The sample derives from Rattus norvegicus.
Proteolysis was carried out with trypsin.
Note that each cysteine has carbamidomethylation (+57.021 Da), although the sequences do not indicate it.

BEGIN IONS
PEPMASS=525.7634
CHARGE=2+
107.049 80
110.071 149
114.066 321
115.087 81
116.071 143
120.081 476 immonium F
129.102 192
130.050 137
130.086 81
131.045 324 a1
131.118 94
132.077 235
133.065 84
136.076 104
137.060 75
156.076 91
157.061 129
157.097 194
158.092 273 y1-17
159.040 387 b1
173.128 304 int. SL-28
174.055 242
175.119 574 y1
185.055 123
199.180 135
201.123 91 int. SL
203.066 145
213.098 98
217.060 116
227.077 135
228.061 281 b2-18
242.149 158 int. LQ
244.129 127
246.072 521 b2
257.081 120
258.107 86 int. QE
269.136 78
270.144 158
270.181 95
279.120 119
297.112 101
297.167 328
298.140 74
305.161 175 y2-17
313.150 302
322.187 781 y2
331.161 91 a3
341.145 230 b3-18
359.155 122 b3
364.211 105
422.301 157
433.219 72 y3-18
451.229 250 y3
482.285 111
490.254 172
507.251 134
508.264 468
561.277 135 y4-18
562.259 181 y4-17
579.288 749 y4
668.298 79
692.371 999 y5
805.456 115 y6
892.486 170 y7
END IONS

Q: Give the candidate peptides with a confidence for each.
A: (+43.01)-DSLLQEFR
How sure: probable

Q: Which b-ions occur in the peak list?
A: b1, b2 and b3.